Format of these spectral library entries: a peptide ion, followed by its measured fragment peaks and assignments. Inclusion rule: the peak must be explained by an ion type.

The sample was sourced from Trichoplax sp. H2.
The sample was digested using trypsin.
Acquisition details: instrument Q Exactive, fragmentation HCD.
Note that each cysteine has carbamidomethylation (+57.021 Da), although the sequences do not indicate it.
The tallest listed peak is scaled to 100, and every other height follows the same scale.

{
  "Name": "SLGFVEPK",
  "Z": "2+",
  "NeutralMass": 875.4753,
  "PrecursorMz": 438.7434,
  "mz": [70.0657,72.0813,84.0448,84.0812,86.0969,102.0552,120.0807,129.1022,130.0861,147.1125,173.1281,201.1225,226.1546,229.1189,244.1651,258.1449,304.1630,355.1974,472.2803,619.3438,676.3660],
  "intensity": [19,21,17,19,77,9,26,32,6,13,100,13,2,2,28,6,2,3,2,2,12],
  "ann": ["Imm-P","Imm-V","Imm-E-H2O","Imm-K-NH3","Imm-L/I","Imm-E","Imm-F","y1-H2O","y1-NH3","y1","a2","b2","y2-H2O","int VE","y2","b3","int GFV","y3-H2O","y4","y5","y6"]
}
Confidence: 98%

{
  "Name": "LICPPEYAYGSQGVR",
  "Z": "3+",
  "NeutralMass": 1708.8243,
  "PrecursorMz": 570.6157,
  "mz": [133.0429,136.0755,158.0927,175.1188,195.1121,199.1075,199.1802,207.1125,221.0913,227.1024,227.1754,235.1077,324.1549,331.2083,355.1449,383.6939,387.2059,390.1677,442.2415,461.2043,484.1864,484.2557,487.2168,546.2986,558.2531,603.3198,662.3189,710.3530,749.3604,766.3833,837.4172,873.4155,944.4575,1000.4860],
  "intensity": [8,100,2,10,3,2,12,8,3,5,5,3,17,9,2,3,5,2,2,2,7,1,5,12,3,53,6,13,1,30,9,6,5,4],
  "ann": ["Imm-C(cam)","Imm-Y","y1-NH3","y1","int PP","int PE-CO","a2","int YA-CO","int YG","int PE","b2","int YA","int PPE","y3","int CPP","y7++","b3","int PEY","y4-NH3","int PEYA","int CPPE","b4","int PPEY","y5","int PPEYA","y6","y12++","b6","y7-NH3","y7","y8","b7","b8","y9"]
}
Confidence: 99%